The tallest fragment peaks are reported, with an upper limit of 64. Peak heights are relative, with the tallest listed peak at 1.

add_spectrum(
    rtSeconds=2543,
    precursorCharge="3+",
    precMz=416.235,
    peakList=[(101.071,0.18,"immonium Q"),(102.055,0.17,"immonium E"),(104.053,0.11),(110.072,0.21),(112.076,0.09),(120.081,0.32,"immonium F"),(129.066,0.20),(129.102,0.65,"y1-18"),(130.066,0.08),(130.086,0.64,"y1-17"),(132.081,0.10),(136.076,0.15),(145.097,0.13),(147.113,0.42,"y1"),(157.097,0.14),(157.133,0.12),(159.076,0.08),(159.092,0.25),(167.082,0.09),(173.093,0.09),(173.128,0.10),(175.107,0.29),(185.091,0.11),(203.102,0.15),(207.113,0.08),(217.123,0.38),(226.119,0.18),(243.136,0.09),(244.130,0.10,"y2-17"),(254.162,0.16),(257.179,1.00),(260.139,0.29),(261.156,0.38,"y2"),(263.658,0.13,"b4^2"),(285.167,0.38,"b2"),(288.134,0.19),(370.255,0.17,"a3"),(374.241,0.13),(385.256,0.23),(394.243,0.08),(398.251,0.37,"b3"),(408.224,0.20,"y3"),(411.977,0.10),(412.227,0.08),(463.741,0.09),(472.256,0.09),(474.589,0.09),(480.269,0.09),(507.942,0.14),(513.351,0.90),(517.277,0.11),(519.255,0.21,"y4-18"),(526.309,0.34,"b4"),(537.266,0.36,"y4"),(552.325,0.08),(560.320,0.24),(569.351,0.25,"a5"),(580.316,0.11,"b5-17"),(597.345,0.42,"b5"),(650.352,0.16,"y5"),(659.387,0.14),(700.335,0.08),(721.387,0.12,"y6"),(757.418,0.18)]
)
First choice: RQLQAIEFNK [confident, 99%]
Mods: none
Monoisotopic mass: 1245.6830 Da
Intensity explained: 44%
Bond coverage: 8 of 9
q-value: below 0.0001
Protein match: Signal recognition particle subunit SRP72 (Srp72, F8VQC1)
Protein positions: 301-310
Species: Mus musculus
Precursor neutral mass: 1245.683 Da
Order not shown by the fragments: R1-Q2

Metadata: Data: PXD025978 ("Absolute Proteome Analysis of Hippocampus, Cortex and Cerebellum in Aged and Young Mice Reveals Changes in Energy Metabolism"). The sample under study is from Mus musculus. Conditions of this sample: strain: C57BL/10J; extract: SDS lysate, MED FASP LysC and trypsin digest. Proteins were digested with trypsin. Instrument: Q Exactive HF, HCD.